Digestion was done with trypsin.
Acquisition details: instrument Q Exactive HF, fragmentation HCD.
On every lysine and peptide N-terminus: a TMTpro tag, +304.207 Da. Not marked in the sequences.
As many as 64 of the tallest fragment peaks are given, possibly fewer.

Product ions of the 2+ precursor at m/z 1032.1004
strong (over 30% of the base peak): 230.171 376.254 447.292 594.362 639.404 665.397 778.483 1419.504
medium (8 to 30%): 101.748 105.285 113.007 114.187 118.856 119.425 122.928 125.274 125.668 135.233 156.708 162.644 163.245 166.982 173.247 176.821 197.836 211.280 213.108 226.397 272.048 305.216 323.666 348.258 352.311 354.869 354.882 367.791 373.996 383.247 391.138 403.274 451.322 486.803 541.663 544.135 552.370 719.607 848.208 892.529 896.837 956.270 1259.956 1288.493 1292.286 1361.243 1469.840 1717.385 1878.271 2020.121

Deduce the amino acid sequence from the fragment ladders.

Precursor m/z = 1032.1004, charge = 2+, neutral mass = 2062.186 Da.

The y ions, taken from the C-terminus, build up from water plus a proton (19.018):
y1 451.322: +432.304 = K(+304.21)
y2 552.370: +101.048 = T
y3 639.404: +87.034 = S
y ion 1469.840: +830.436 = a gap, not read here
From the final y ion to the whole peptide (MH+): 593.35 = a gap, not read here

Stepping through the b ions from the N-terminus, beginning from a proton (1.007):
b1 376.254: +375.247 = A with the terminal +304.21
b2 447.292: +71.038 = A
b3 594.362: +147.070 = F
b4 665.397: +71.035 = A
b5 778.483: +113.086 = L/I
b ion 892.529: +114.046 = a gap consistent with N, or G + G

Across the two ladders, b 892.529 to the complement of y 639.404: 532.27 = a gap, not read here

These singly charged ions give only part of the sequence: AAFAL[114.046 Da][532.27 Da]STK. L stands for leucine or isoleucine, which have the same mass.

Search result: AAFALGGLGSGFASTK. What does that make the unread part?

114.046 = GG (calculated 114.043)
532.27 = LGSGFA (calculated 532.265)
Calculated mass 2062.171 Da; observed 2062.186 Da.

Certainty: 0.99
Fragment matches:
- 665.397: b4
- 376.254: b1
- 447.292: b2
- 778.483: b5
- 594.362: b3
- 639.404: y3
- 451.322: y1
- 305.216: cleaved tag
- 552.370: y2
- 348.258: a1
- 1469.840: y13
- 892.529: b7